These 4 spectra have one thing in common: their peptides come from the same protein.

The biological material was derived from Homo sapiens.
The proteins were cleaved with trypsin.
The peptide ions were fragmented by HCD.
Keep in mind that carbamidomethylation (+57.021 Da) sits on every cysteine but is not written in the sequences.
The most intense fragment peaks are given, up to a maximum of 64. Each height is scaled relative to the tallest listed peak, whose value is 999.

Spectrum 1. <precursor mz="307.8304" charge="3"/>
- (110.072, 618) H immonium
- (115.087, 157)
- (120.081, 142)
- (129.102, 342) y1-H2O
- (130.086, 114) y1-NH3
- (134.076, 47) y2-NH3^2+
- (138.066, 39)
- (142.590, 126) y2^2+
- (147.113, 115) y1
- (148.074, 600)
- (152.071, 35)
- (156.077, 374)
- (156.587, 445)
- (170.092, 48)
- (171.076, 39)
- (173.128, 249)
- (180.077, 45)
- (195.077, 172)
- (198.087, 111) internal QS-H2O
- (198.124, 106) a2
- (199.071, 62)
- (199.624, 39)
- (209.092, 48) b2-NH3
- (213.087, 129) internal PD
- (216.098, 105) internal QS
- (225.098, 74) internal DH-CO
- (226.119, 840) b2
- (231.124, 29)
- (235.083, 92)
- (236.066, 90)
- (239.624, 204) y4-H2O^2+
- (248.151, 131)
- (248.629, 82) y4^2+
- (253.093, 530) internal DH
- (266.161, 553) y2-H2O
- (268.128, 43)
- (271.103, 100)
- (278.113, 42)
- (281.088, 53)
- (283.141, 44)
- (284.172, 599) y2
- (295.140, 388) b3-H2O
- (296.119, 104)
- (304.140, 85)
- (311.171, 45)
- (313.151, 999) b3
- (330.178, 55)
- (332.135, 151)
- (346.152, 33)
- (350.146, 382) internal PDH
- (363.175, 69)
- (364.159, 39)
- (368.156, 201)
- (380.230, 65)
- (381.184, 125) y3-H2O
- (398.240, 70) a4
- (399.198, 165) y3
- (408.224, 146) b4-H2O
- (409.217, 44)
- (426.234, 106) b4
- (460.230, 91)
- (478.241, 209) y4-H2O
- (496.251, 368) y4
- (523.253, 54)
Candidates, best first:
1. PQSLPDHK (confident, 99%)

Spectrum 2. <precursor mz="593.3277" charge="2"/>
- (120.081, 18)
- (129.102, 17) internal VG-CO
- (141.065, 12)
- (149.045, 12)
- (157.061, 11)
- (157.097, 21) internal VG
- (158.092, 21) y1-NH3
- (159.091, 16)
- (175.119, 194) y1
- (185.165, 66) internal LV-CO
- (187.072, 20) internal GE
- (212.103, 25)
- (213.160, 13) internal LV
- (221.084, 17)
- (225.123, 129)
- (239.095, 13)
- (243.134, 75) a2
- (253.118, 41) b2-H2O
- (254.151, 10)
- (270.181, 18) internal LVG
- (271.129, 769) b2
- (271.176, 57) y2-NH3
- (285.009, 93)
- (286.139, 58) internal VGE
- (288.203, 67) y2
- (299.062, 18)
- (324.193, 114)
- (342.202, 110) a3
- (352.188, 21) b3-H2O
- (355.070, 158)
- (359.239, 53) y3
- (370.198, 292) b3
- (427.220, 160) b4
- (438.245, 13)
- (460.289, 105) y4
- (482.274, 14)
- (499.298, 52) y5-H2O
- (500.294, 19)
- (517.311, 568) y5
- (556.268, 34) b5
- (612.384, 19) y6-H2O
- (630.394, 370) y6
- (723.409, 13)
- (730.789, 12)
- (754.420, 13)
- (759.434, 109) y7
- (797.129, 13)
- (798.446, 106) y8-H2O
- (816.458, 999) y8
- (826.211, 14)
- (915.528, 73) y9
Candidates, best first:
1. [+42.0106]-DLVGELGTALR (confident, 99%)

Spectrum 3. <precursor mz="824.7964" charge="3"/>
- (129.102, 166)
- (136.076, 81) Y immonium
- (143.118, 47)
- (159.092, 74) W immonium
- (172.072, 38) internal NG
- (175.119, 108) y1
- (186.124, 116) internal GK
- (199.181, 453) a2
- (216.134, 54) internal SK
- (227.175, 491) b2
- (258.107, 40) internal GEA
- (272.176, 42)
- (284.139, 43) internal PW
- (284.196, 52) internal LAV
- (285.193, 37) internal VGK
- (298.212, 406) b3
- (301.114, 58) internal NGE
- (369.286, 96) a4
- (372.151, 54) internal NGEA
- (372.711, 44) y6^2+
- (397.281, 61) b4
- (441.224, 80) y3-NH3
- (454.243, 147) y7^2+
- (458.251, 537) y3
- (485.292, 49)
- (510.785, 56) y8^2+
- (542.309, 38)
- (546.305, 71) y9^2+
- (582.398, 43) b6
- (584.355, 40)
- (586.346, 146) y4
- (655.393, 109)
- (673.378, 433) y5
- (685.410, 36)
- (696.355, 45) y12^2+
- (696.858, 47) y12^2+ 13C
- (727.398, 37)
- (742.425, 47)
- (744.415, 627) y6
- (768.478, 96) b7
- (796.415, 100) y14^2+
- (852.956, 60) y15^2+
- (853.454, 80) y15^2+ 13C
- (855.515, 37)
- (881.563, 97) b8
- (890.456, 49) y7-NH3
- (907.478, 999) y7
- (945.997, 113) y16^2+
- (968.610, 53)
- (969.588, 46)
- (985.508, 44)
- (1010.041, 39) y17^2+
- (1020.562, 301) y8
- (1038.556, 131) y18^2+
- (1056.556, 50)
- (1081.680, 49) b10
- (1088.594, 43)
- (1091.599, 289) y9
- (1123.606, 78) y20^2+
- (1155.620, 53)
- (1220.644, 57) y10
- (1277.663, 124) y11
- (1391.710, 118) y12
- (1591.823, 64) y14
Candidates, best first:
1. LLAVGKWLSINGEAIYASKPWR (confident, 99%)

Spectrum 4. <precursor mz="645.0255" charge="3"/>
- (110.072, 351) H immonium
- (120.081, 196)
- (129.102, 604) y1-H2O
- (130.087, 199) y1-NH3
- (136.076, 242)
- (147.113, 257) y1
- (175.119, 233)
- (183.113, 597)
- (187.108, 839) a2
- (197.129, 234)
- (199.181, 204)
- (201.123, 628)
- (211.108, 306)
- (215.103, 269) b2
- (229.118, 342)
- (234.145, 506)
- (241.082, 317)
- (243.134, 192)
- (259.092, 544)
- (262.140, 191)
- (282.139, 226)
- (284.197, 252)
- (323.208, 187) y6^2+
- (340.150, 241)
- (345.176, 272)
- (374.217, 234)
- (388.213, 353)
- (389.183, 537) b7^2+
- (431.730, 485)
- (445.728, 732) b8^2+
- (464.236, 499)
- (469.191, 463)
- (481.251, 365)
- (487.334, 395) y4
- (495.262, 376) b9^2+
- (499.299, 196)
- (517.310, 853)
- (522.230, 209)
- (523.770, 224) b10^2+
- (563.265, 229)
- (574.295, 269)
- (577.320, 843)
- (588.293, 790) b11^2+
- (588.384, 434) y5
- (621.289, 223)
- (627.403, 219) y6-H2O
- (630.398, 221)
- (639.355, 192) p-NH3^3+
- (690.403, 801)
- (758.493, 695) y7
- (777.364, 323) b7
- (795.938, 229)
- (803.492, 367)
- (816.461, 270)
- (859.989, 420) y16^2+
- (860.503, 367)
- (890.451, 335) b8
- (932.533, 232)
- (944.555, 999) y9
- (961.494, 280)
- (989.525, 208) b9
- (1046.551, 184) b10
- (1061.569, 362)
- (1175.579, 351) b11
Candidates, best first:
1. DVGPHRDLVGELGTALRK (confident, 99%)

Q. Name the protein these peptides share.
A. Tissue alpha-L-fucosidase (FUCA1, P04066).

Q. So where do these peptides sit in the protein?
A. DVGPHRDLVGELGTALRK (157-174), DLVGELGTALR (163-173), PQSLPDHK (285-292), LLAVGKWLSINGEAIYASKPWR (355-376).

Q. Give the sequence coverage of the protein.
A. The peptides include 48 of the 466 residues of the protein (10%).